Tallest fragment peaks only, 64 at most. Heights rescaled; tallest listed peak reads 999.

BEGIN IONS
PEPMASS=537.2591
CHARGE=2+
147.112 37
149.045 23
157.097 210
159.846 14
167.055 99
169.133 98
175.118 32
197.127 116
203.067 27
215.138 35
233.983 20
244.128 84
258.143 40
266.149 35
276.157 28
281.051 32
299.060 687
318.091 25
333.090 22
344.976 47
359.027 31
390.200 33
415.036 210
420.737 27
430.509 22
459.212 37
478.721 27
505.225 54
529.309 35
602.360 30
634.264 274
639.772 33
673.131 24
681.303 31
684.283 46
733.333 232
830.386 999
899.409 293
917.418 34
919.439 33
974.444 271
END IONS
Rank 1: VGSPVEDNEK (very strong, 99%)
Modifications: none
Elemental formula: C44H72N12O19
Theoretical neutral mass: 1072.5037 Da
Precursor error: -0.0 ppm
Share of listed intensity explained: 65%
Bonds covered: 9 of 9
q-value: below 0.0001
Measured neutral mass: 1072.504 Da
Termini: one end was not made by the enzyme
Assignments: 830.386 y7+ | 899.409 y8-H2O+ | 634.264 y5+ | 974.444 y9+ | 733.333 y6+ | 157.097 b2+ | 197.127 int. PV | 169.133 int. PV-CO | 244.128 b3+ | 505.225 y4+ | 684.283 int. PVEDNE | 258.143 y2-H2O+ | 459.212 y8++ | 147.112 y1+ | 917.418 y8+ | 390.200 y3+ | 276.157 y2+ | 478.721 y9-H2O++

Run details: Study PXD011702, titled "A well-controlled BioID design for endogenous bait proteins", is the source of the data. This one is from Homo sapiens. The sample: strain: HCT116; material: cells; treatment: doxorubicin and biotin; dose: doxorubicin 1 µM; biotin 50 µM; time: 24 h; medium: McCoy's 5A with dialyzed FBS; extract: streptavidin enrichment of biotinylated proteins. Enzyme used for proteolysis: trypsin. Note that the instrument was Q Exactive. Note that fragments of known charge are reported as if singly charged.